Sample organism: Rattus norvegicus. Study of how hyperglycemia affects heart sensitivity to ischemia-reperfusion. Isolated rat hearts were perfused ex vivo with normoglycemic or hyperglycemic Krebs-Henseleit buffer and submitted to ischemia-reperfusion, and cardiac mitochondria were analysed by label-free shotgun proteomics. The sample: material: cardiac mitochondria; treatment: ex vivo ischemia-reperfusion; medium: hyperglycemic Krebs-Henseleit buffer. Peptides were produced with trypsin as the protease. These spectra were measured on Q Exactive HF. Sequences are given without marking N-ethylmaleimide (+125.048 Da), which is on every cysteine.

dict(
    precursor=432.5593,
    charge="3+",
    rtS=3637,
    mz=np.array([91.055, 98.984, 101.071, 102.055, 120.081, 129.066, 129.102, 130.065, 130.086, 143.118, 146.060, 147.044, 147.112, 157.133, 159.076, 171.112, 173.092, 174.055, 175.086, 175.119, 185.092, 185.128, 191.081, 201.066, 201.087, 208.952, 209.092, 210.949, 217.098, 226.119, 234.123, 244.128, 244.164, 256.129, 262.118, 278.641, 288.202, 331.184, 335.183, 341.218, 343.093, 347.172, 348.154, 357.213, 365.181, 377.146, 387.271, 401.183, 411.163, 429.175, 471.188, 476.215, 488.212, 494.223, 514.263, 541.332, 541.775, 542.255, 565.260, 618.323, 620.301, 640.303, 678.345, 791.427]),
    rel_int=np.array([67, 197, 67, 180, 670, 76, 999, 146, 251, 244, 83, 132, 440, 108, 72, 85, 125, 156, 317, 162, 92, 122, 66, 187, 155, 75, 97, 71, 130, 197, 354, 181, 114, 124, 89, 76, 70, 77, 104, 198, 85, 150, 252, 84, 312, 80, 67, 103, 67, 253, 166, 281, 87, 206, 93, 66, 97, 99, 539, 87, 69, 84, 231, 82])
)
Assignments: 102.055 (imm. E) | 120.081 (imm. F) | 129.102 (y1-18) | 130.086 (y1-17) | 147.112 (y1) | 234.123 (a2) | 262.118 (b2) | 347.172 (y2-18) | 348.154 (y2-17) | 357.213 (int(DKI)) | 365.181 (y2) | 377.146 (b3) | 476.215 (y3-18) | 488.212 (b4-17) | 494.223 (y3) | 565.260 (y4) | 618.323 (b5) | 678.345 (y5) | 791.427 (y6)
Likeliest peptide: NFDKILAEW(+31.99)K
Reliability: very likely, 90%
Close rivals: none
PTMs: dioxidation on W9 | Molecular formula: C60H90N14O18 | Calculated mass: 1294.6558 Da | Mass error: +0.2 ppm | Share of listed intensity explained: 50% | Bond coverage: 8 of 9 | Measured neutral mass: 1294.656 Da | Residues whose order the peaks leave open: N1-F2